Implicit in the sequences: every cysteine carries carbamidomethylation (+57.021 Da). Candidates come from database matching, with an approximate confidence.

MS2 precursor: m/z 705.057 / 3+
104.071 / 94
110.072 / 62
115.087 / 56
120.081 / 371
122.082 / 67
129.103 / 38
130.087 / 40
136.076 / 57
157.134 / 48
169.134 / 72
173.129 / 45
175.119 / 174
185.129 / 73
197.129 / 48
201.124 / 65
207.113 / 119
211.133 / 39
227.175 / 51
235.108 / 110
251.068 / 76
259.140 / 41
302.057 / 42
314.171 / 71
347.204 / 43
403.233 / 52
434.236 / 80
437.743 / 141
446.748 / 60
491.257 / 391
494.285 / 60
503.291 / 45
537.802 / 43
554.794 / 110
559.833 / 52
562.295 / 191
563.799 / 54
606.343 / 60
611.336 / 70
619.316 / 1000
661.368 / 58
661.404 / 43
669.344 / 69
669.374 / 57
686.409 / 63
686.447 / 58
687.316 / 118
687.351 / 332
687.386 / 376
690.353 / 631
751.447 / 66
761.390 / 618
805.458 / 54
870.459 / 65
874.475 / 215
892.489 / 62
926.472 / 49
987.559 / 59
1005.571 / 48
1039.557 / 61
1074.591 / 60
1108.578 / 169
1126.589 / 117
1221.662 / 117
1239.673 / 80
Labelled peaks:
175.119 y1 +R
347.204 y3 +AT
434.236 y4 +S
491.257 y5 +G
562.295 y6 +A
619.316 y7 +G
690.353 y8 +A
761.390 y9 +A
874.475 y10 +L
437.743 y10^2
987.559 y11 +L
494.285 y11^2
1074.591 y12 +S
537.802 y12^2
235.108 b2 +FS
926.472 b9
1039.557 b10 +L
1126.589 b11 +S
563.799 b11^2
1239.673 b12 +L
259.140 y2-17
1108.578 b11-18
554.794 b11-18^2
1221.662 b12-18
611.336 b12-18^2
207.113 a2
157.134 int(AL-28)
169.134 int(PV-28)
173.129 int(SL-28)
185.129 int(AL)
197.129 int(PV)
201.124 int(SL)
227.175 int(LL)
110.072 imm H
120.081 imm F
Top candidate: FSPVSLHSALSLLAAGAGSATR
Conf.: 99%
Matched intensity: 71%
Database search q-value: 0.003
Cleavage: one end was not made by the enzyme
Order not shown by the fragments: F1-S2, P3-A9, A20-T21

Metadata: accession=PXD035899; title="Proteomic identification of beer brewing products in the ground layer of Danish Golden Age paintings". Palaeoproteomic analysis of the ground layer of canvas paintings from the Danish Golden Age, to identify the protein-based materials used. Samples from ten paintings were digested and measured by LC-MS/MS alongside laboratory blanks, and the data were also processed with a metabolomics workflow. Conditions of this sample: material: painting ground layer (canvas). The protease used was trypsin. Spectra from Q Exactive HF, fragmentation method HCD.